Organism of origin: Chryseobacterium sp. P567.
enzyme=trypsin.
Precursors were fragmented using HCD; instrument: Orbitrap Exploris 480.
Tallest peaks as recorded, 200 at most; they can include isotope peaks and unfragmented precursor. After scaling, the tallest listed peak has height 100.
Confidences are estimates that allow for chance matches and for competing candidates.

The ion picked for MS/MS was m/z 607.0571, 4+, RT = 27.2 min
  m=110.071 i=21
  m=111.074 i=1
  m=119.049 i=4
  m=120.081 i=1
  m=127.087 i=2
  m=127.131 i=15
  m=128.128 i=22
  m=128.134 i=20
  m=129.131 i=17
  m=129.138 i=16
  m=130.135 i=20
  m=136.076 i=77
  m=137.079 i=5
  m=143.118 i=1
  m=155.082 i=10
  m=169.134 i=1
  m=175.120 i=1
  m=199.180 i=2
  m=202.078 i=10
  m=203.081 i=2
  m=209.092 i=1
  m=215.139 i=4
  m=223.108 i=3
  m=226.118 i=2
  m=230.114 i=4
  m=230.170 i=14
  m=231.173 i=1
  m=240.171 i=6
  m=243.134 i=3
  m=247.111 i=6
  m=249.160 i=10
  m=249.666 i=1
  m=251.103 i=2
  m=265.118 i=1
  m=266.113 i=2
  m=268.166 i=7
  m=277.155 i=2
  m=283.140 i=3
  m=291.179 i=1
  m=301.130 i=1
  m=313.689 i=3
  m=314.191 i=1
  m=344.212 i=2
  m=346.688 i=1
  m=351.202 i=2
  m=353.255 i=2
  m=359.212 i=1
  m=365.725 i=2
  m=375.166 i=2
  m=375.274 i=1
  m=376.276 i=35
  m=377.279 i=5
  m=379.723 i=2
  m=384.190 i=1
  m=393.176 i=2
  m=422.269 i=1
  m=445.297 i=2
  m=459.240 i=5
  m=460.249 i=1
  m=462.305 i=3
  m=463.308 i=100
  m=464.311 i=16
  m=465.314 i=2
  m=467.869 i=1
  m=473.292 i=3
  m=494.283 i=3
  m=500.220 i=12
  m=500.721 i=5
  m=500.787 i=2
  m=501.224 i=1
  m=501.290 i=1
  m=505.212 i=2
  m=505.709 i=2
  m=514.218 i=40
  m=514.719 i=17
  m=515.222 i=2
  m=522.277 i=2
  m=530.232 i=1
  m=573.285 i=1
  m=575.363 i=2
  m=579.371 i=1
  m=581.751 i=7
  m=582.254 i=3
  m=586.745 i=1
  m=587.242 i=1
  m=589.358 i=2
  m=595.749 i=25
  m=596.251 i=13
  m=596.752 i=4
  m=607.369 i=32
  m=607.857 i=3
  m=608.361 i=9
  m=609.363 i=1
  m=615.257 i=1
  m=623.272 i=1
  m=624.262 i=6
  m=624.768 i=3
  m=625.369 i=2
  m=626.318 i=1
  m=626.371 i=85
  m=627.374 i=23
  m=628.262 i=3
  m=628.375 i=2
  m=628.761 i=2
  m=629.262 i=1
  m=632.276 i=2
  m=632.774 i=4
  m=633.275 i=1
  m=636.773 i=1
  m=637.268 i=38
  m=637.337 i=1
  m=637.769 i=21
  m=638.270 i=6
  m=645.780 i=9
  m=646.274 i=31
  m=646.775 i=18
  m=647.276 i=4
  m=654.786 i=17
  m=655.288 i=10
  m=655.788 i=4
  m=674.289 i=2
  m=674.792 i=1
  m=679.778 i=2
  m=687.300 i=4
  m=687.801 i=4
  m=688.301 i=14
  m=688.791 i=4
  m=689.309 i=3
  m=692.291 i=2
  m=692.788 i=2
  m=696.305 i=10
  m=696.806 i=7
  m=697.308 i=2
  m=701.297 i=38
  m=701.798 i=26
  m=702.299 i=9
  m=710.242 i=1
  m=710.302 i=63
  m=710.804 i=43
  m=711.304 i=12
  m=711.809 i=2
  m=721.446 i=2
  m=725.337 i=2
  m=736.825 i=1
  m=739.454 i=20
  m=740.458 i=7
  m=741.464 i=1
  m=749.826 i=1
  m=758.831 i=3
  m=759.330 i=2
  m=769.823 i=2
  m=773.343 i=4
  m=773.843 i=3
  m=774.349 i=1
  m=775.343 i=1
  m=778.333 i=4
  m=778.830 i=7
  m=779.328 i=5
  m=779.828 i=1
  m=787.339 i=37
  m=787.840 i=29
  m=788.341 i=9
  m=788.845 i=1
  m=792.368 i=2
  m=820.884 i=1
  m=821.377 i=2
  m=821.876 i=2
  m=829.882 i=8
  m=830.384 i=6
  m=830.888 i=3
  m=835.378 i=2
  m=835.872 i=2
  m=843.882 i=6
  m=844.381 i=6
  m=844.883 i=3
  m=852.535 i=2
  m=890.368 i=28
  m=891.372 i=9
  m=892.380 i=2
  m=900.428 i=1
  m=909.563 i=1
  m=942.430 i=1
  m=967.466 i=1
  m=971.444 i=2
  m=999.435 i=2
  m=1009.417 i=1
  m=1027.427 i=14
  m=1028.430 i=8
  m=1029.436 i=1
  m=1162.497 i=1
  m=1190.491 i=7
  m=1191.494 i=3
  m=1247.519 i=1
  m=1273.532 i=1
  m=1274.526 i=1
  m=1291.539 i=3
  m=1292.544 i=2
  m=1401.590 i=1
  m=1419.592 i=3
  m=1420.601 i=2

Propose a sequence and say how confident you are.
(tmt)-NDNDSDHYTQPGLLYSK(tmt) (99%)

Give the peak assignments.
y1 at 376.276; y2 at 463.308; y3 at 626.371; y3 2+ at 313.689; y4 at 739.454; y5 at 852.535; y6 at 909.563; b1 at 344.212; b2 at 459.240; b3 at 573.285; b5 at 775.343; b6 at 890.368; b7 at 1027.427; b7 2+ at 514.218; b8 at 1190.491; b8 2+ at 595.749; b9 at 1291.539; b9 2+ at 646.274; b10 at 1419.592; b10 2+ at 710.302; b11 2+ at 758.831; b12 2+ at 787.339; b13 2+ at 843.882; b14 2+ at 900.428; y2-H2O at 445.297; y3-H2O at 608.361; y4-H2O at 721.446; b7-H2O at 1009.417; b7-H2O 2+ at 505.212; b7-NH3 2+ at 505.709; b8-H2O 2+ at 586.745; b8-NH3 2+ at 587.242; b9-H2O at 1273.532; b9-H2O 2+ at 637.268; b10-H2O at 1401.590; b10-H2O 2+ at 701.297; b11-H2O 2+ at 749.826; b12-H2O 2+ at 778.333; b12-NH3 2+ at 778.830; a7 at 999.435; a8 at 1162.497; int PG-CO at 127.087; int PG at 155.082; int YS-CO at 223.108; int QP at 226.118; int TQ at 230.114; int LY-CO at 249.160; int YS at 251.103; int YT at 265.118; int PGL at 268.166; int LY at 277.155; int QPG at 283.140; int HY at 301.130; int YTQ-H2O at 375.166; int TQPG at 384.190; int YTQ at 393.176; int HYTQ at 530.232; immonium H at 110.071; immonium Y at 136.076; whole tag at 230.170; tag reporter at 127.131; tag reporter at 128.128; tag reporter at 128.134; tag reporter at 129.131; tag reporter at 129.138; tag reporter at 130.135; immonium H iso1 at 111.074; immonium Y iso1 at 137.079; whole tag iso1 at 231.173; y3 2+ iso1 at 314.191; y1 iso1 at 377.279; y2 iso1 at 464.311; y2 iso2 at 465.314; b7 2+ iso1 at 514.719; b7 2+ iso2 at 515.222; b8 2+ iso1 at 596.251; b8 2+ iso2 at 596.752; y3-H2O iso1 at 609.363; y3 iso1 at 627.374; y3 iso2 at 628.375; b9-H2O 2+ iso1 at 637.769; b9-H2O 2+ iso2 at 638.270; b9 2+ iso1 at 646.775; b9 2+ iso2 at 647.276; b10-H2O 2+ iso1 at 701.798; b10-H2O 2+ iso2 at 702.299; b10 2+ iso1 at 710.804; b10 2+ iso2 at 711.304; b10 2+ iso3 at 711.809; y4 iso1 at 740.458; y4 iso2 at 741.464; b11 2+ iso1 at 759.330; b12-NH3 2+ iso1 at 779.328; b12-NH3 2+ iso2 at 779.828; b12 2+ iso1 at 787.840; b12 2+ iso2 at 788.341; b12 2+ iso3 at 788.845; b13 2+ iso1 at 844.381; b13 2+ iso2 at 844.883; b6 iso1 at 891.372; b6 iso2 at 892.380; b7 iso1 at 1028.430; b7 iso2 at 1029.436; b8 iso1 at 1191.494; b9-H2O iso1 at 1274.526; b9 iso1 at 1292.544; b10 iso1 at 1420.601

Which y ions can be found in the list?
y1, y2, y3, y4, y5 and y6.

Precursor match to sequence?
+1.2 ppm, based on a calculated m/z of 607.0564.

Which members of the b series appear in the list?
b1, b2, b3, b5, b6, b7, b8, b9, b10, b11, b12, b13 and b14.